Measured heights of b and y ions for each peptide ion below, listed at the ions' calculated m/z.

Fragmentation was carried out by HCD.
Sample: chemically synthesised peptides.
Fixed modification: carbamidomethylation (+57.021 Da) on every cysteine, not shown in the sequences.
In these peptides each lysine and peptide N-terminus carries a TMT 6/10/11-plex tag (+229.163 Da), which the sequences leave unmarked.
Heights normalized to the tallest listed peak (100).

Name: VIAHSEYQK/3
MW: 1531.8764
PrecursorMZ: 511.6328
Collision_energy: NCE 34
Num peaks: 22
252.671 2 y2^2+
325.713 58 b4^2+
329.239 8 b1
334.202 7 y3^2+
369.229 49 b5^2+
376.276 49 y1
433.750 48 b6^2+
442.240 2 y5^2+
442.323 19 b2
504.334 55 y2
510.769 7 y6^2+
513.360 100 b3
515.282 16 b7^2+
546.288 1 y7^2+
579.311 5 b8^2+
602.830 1 y8^2+
650.419 15 b4
667.398 53 y3
737.451 2 b5
796.440 19 y4
866.493 5 b6
883.472 24 y5

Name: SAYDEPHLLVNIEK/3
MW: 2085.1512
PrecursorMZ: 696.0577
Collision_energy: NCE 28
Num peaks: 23
376.276 11 y1
505.318 31 y2
515.246 100 b7^2+
529.345 1 y7^2+
551.303 1 b3
571.788 83 b8^2+
597.874 4 y8^2+
618.402 16 y3
628.330 70 b9^2+
646.400 26 y9^2+
666.330 18 b4
677.864 41 b10^2+
710.922 5 y10^2+
732.445 51 y4
734.885 21 b11^2+
791.427 13 b12^2+
795.372 32 b5
831.514 32 y5
855.949 3 b13^2+
892.425 5 b6
944.598 24 y6
1029.484 3 b7
1057.682 9 y7

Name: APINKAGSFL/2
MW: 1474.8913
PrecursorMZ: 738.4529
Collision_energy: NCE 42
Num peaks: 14
279.170 4 y2
301.207 100 b1
398.260 13 b2
491.826 13 b5^2+
511.344 14 b3
527.345 8 b6^2+
555.855 10 b7^2+
599.371 12 b8^2+
625.387 12 b4
672.906 2 b9^2+
851.519 13 y6
965.562 18 y7
1078.646 3 y8
1175.699 29 y9

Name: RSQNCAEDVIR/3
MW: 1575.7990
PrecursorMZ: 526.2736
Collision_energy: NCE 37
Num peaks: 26
175.119 30 y1
193.639 2 b1^2+
237.155 2 b2^2+
288.203 4 y2
301.185 1 b3^2+
358.206 5 b4^2+
387.271 26 y3
438.221 6 b5^2+
473.303 3 b2
473.740 5 b6^2+
502.298 13 y4
538.261 9 b7^2+
595.775 100 b8^2+
596.275 57 y10^2+
601.362 1 b3
631.341 18 y5
645.309 22 b9^2+
701.851 7 b10^2+
702.378 17 y6
715.405 1 b4
862.409 6 y7
976.452 3 y8
1104.510 1 y9
1190.542 6 b8
1191.542 4 y10
1289.611 2 b9

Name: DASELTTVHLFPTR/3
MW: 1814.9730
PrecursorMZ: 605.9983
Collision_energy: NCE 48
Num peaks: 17
175.119 36 y1
276.167 3 y2
345.197 30 b1
373.219 27 y3
385.719 3 y6^2+
416.234 25 b2
503.266 51 b3
520.288 34 y4
632.309 100 b4
633.372 19 y5
745.393 23 b5
770.431 12 y6
846.441 8 b6
869.499 2 y7
947.488 3 b7
970.547 2 y8
1071.595 1 y9

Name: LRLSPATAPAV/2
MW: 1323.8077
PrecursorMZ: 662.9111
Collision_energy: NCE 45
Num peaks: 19
118.086 12 y1
189.123 51 y2
286.176 100 y3
343.254 28 b1
357.213 5 y4
398.766 13 b5^2+
434.284 59 b6^2+
484.808 75 b7^2+
499.355 35 b2
520.327 27 b8^2+
568.853 5 b9^2+
604.372 1 b10^2+
612.439 7 b3
626.351 1 y7
699.471 15 b4
796.524 9 b5
867.561 33 b6
968.609 60 b7
1039.646 20 b8

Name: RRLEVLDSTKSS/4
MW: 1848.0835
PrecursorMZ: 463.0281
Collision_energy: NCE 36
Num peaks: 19
106.050 18 y1
193.082 35 y2
262.171 12 b4^3+
271.690 3 b2^2+
295.194 7 b5^3+
328.232 3 b3^2+
332.889 7 b6^3+
371.231 51 b7^3+
392.753 21 b4^2+
400.242 4 b8^3+
442.287 14 b5^2+
498.829 18 b6^2+
550.340 42 y3
553.010 54 b10^3+
556.343 100 b7^2+
582.021 4 b11^3+
599.859 16 b8^2+
650.383 11 b9^2+
651.387 5 y4

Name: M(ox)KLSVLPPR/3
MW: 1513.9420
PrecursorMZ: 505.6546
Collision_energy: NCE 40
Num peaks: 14
175.119 100 y1
272.172 22 y2
367.735 6 b2^2+
369.224 91 y3
377.206 5 b1
424.277 5 b3^2+
467.793 40 b4^2+
482.309 35 y4
517.328 47 b5^2+
569.879 81 y8^2+
573.870 25 b6^2+
581.377 34 y5
668.409 49 y6
781.493 38 y7